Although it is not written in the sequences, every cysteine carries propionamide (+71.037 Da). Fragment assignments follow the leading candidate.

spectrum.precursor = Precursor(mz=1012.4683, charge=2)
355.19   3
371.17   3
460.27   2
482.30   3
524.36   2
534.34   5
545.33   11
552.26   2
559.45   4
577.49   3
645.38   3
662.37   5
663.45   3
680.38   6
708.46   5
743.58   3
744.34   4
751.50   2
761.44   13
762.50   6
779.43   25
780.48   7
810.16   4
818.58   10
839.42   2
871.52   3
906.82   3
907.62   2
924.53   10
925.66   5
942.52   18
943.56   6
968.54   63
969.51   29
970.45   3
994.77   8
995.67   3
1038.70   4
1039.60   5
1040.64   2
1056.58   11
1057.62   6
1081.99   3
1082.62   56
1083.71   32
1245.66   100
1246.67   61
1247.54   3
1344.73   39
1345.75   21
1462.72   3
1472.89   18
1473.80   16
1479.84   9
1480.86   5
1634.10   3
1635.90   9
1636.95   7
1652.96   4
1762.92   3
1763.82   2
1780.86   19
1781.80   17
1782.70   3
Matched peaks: 545.33 is y5, 708.46 is y6, 871.52 is y7, 968.54 is y8, 1082.62 is y9, 1245.66 is y10, 1344.73 is y11, 1472.89 is y12, 1635.90 is y13, 818.58 is y13++, 552.26 is b5, 680.38 is b6, 779.43 is b7, 942.52 is b8, 1056.58 is b9, 1479.84 is b12, 1780.86 is b15, 355.19 is y3-H2O, 371.17 is b4-H2O, 534.34 is b5-H2O, 662.37 is b6-H2O, 761.44 is b7-H2O, 924.53 is b8-H2O, 1039.60 is b9-NH3, 1462.72 is b12-NH3, 1762.92 is b15-H2O, 524.36 is a5, 751.50 is a7, 780.48 is b7 iso1, 925.66 is b8-H2O iso1, 943.56 is b8 iso1, 969.51 is y8 iso1, 1040.64 is b9-NH3 iso1, 1057.62 is b9 iso1, 1083.71 is y9 iso1, 1246.67 is y10 iso1, 1345.75 is y11 iso1, 1473.80 is y12 iso1, 1480.86 is b12 iso1, 1636.95 is y13 iso1, 1781.80 is b15 iso1
Interpretation: SDSVYQVYNPYYTAEPK [near certain]
Formula: C93H130N20O31; Theoretical neutral mass: 2022.9211 Da; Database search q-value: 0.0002; Precursor neutral mass: 2022.922 Da; Order taken from the database: S1-V4, T13-E15, P16-K17

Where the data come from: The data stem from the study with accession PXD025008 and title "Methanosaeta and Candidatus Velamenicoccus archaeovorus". Sample conditions: run type: fraction series; organism: Methanosaeta and Candidatus Velamenicoccus archaeovorus (enrichment culture); material: cells; medium: methanogenic medium with limonene as carbon source; extract: 10 000 S pellet (10kS cells); fraction: gel slice 04. Digest: trypsin. How were the spectra acquired? On LTQ Orbitrap Velos, using CID. Low-resolution MS/MS; allow 0.5 m/z on fragment masses.